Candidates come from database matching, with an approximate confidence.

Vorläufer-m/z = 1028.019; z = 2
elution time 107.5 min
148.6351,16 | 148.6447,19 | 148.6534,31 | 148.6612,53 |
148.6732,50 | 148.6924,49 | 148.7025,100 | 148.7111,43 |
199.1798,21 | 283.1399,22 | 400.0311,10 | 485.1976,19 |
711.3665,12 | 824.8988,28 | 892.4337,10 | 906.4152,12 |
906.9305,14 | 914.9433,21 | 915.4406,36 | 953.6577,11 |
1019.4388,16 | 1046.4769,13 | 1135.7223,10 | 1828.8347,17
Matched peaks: 1019.4388 [y8+], 1828.8347 [y16+], 914.9433 [y16++], 711.3665 [b7+], 906.4152 [y16-NH3++], 199.1798 [a2+], 915.4406 [y16++ iso1]
Call: LLPGQSDLLVAHNTWNNY
Chance of being right: 60%
Could also be: none close
Measured neutral mass: 2054.023 Da

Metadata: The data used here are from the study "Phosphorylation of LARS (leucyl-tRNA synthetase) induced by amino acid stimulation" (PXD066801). The sample was obtained from Homo sapiens. Peptides were produced with trypsin as the protease. Spectrometer: Orbitrap Eclipse.